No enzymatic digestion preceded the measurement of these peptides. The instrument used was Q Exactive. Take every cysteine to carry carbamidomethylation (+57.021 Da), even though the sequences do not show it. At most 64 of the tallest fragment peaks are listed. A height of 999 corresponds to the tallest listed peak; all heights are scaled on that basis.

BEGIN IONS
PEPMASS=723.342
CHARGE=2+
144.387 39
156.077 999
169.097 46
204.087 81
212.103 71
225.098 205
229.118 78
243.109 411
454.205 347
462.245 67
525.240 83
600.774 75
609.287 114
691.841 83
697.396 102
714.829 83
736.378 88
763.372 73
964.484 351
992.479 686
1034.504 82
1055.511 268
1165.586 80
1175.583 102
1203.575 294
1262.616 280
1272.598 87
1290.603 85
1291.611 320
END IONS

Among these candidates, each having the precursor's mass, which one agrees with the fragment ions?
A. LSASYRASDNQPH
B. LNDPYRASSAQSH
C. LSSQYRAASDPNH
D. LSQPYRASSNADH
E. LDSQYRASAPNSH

E, peptide LDSQYRASAPNSH.

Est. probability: 99%
Peak labels:
156.077,y1
169.097,internal AP
212.103,internal PN
225.098,y2-H2O
229.118,b2
243.109,y2
454.205,y4
525.240,y5
600.774,y11-NH3 2+
609.287,y11 2+
714.829,precursor-NH3 2+
763.372,b6
964.484,a9
992.479,b9
1175.583,a11
1203.575,b11
1262.616,a12
1272.598,b12-H2O
1290.603,b12